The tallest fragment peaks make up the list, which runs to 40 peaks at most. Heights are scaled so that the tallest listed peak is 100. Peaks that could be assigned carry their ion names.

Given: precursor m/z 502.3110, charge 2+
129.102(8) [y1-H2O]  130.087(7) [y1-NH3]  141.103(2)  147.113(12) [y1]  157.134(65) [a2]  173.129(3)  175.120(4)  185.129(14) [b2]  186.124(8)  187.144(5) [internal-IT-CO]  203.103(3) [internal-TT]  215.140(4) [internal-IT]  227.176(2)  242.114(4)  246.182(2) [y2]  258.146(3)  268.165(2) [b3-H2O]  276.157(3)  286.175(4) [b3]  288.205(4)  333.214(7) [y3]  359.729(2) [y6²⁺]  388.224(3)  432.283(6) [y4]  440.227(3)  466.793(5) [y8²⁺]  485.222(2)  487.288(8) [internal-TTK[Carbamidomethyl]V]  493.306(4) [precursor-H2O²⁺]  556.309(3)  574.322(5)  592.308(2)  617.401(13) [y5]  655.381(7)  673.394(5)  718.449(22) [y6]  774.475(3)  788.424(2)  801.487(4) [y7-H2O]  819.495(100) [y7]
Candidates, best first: {"AITTK[Carbamidomethyl]VSVK": "highly likely, 90%"}
Modified residues: carbamidomethylation on K5
Elemental formula: C44H82N12O14
Calculated monoisotopic mass: 1002.6073 Da
Precursor error: +0.1 ppm
Backbone bonds with an ion: 8 of 8
From protein: Histone H1.1 (H1-1, P43275)
Residues: 117-125
Taxon: Mus musculus

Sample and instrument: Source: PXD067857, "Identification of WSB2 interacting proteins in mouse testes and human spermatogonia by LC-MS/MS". Species listed for the study: Homo sapiens and Mus musculus. The study identifies proteins interacting with WSB2 in mouse testes and in a human spermatogonia cell line. Lysates were immunoprecipitated with an anti-WSB2 antibody or control IgG and the co-precipitated proteins identified by label-free LC-MS/MS. Protease: trypsin. Tandem mass spectra were obtained on Orbitrap Fusion Lumos. The software merged each recognised isotope cluster into one peak at charge 1.